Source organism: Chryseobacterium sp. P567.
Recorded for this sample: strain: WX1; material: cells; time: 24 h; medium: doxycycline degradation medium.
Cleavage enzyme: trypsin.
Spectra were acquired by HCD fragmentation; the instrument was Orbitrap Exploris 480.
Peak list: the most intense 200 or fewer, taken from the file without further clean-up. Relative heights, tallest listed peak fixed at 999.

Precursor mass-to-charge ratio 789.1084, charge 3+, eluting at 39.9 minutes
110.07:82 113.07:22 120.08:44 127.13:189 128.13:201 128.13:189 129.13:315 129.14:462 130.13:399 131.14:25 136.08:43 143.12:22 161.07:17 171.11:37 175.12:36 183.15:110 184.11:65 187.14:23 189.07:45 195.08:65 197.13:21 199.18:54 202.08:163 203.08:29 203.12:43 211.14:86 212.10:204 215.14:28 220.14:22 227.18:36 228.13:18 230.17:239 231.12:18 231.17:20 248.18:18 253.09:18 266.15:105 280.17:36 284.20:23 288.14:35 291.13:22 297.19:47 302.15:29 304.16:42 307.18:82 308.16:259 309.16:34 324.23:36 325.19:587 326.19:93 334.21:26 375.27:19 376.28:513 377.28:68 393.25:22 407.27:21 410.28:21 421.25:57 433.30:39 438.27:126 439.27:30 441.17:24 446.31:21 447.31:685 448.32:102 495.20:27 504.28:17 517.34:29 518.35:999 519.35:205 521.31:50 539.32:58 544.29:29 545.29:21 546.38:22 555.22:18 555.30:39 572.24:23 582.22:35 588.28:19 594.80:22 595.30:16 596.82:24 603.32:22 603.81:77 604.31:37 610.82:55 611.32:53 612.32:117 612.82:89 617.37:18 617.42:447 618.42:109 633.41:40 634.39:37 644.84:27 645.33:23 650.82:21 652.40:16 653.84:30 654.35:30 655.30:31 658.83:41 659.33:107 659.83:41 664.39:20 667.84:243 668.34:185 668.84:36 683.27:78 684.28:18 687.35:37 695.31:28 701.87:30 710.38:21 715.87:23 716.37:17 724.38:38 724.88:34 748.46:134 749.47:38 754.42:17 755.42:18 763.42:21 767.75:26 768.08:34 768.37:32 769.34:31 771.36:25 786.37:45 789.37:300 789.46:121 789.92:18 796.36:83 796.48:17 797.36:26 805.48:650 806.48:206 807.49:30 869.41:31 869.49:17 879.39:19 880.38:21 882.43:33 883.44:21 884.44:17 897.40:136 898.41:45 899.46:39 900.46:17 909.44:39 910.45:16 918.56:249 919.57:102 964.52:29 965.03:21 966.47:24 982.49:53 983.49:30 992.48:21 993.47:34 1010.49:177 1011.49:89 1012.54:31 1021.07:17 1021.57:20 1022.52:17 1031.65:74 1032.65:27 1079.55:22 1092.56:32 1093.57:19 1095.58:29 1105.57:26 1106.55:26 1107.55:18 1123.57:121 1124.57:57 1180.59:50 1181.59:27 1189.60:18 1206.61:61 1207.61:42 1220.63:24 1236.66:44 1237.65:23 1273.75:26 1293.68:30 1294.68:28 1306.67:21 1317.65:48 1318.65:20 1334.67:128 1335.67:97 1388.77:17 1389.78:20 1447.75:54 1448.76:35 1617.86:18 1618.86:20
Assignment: NPIITLTSHDNQLLGMVAAK(tmt) (99%)
Modifications: a TMT 6/10/11-plex tag on K20
Elemental formula: C101[13C]4H178N27[15N]O31S
Theoretical neutral mass: 2364.3038 Da
Precursor error: -0.2 ppm
Share of listed intensity explained: 73%
Backbone bonds with an ion: 17 of 19
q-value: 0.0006
Neutral mass: 2364.303 Da
Order not fixed by the main ion series: N1-P2, T7-S8
Assigned peaks:
ion	m/z
y3	518.35
y2	447.31
y6	805.48
b3	325.19
y1	376.28
reporter	129.14
y4	617.42
reporter	130.13
reporter	129.13
b3-NH3	308.16
y7	918.56
b12++	667.84
tag ion	230.17
y6 13C	806.48
y3 13C	519.35
b2	212.10
reporter	128.13
reporter	127.13
reporter	128.13
b12++ 13C	668.34
y5	748.46
b12	1334.67
b4	438.27
internal-PI-CO	183.15
y4 13C	618.42
b12-NH3++	659.33
y7 13C	919.57
y2 13C	448.32
b12 13C	1335.67
b3 13C	326.19
internal-PI	211.14
b3-H2O	307.18
Imm-H	110.07
b11++	603.81
y8	1031.65
y1 13C	377.28
b2-NH3	195.08
a2	184.11
b11	1206.61
b5	539.32
b4-NH3	421.25
internal-II-CO	199.18
b13	1447.75
b5-H2O	521.31
b12-NH3	1317.65
a3	297.19
internal-GM	189.07
internal-MV-CO	203.12
b11 13C	1207.61
b12-H2O++	658.83
b12-NH3++ 13C	659.83
b13++	724.38
b6-H2O	634.39
b11++ 13C	604.31
internal-LG	171.11
internal-II	227.18
b12++ 13C2	668.84
internal-PII	324.23
b13 13C	1448.76
internal-GMV	288.14
b3-NH3 13C	309.16
b13++ 13C	724.88
b10	1092.56
b4 13C	439.27
y6 13C2	807.49
internal-LGM	302.15
y16++	964.52
internal-IT	215.14
internal-HDNQ	495.20
y8 13C	1032.65
y10	1273.75
reporter	131.14
internal-TSHD	441.17
internal-IT-CO	187.14
internal-LLG	284.20
b13-NH3++	715.87
internal-LG-CO	143.12
b11-H2O++	594.80
y16++ 13C	965.03
a12	1306.67
y12++	763.42
a4	410.28
internal-IT-H2O	197.13
y11 13C	1389.78
b12-NH3 13C	1318.65
y17++ 13C	1021.57
tag ion 13C	231.17
b15 13C	1618.86
b10 13C	1093.57
internal-MV	231.12
internal-HD	253.09
b15	1617.86
y12-H2O++	754.42
internal-GM-CO	161.07
y17++	1021.07
b13-NH3++ 13C	716.37
y11	1388.77
b11-H2O++ 13C	595.30
b6	652.40